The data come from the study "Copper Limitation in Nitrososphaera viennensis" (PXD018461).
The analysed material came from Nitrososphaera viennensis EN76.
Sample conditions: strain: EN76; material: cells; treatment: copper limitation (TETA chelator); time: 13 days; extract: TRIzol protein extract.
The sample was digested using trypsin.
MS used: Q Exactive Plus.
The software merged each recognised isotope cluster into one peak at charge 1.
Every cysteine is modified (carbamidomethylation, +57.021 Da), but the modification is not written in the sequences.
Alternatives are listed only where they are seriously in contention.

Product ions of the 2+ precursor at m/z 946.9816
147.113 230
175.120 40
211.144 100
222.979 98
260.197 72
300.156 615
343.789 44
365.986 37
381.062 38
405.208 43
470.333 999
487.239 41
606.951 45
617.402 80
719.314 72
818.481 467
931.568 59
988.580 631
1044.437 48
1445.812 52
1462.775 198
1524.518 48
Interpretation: ADIMSNSWGISNFPLLK - 99%
Calculated mass: 1891.9502 Da; Precursor error: -0.8 ppm; Backbone bonds with an ion: 10 of 16; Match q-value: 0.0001; Protein's organism: Nitrososphaera viennensis; Observed mass: 1891.949 Da; Order not shown by the fragments: A1-I3, S5-S7, S11-N12, P14-L15
Peak labels:
| m/z | ion |
|---|---|
| 147.113 | y1 |
| 211.144 | int PL |
| 260.197 | y2 |
| 300.156 | b3 |
| 470.333 | y4 |
| 617.402 | y5 |
| 719.314 | b7 |
| 818.481 | y7 |
| 931.568 | y8 |
| 988.580 | y9 |
| 1462.775 | y13 |